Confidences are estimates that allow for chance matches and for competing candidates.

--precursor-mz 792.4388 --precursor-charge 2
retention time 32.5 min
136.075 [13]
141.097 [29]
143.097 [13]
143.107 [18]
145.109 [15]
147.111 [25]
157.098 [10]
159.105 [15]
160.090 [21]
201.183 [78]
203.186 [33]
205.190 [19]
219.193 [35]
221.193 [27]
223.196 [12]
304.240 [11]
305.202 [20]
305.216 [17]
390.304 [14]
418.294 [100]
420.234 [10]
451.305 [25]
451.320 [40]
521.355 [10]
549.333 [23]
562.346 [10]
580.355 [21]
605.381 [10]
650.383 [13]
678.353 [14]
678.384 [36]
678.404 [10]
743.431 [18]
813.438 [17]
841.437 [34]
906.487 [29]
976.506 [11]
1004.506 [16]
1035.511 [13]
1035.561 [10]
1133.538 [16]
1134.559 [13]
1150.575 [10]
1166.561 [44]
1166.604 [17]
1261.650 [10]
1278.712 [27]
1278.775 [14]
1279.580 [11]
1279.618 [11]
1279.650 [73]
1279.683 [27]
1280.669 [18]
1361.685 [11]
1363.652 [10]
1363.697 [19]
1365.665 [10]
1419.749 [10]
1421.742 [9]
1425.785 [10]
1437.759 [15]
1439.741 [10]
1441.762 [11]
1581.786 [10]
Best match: (itraq8)-IMEYYEK(itraq8), good, 90%
Calculated monoisotopic mass: 1582.8526 Da; Matched intensity: 36%; Cleavages seen: 6 of 6; Stretches of unproven order: none
Labelled peaks: [(136.075, "immonium Y"), (390.304, "a1"), (418.294, "b1"), (451.320, "y1"), (549.333, "b2"), (562.346, "y2-H2O"), (580.355, "y2"), (650.383, "a3"), (678.384, "b3"), (743.431, "y3"), (813.438, "a4"), (841.437, "b4"), (906.487, "y4"), (976.506, "a5"), (1004.506, "b5"), (1035.511, "y5"), (1133.538, "b6"), (1166.561, "y6")]

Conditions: Species: Mus musculus. Sample details: material: cultured fibroblast cells; time: 24 h treatment; medium: DMEM with 10% fetal bovine serum; mixed in run: normal NIH-3T3 and Ras-transformed NIH-3T3 cells treated with vehicle (DMSO), geldanamycin, PU-H71 or pochoxime A. The peptides result from digestion with trypsin. Acquisition was done on TripleTOF 5600.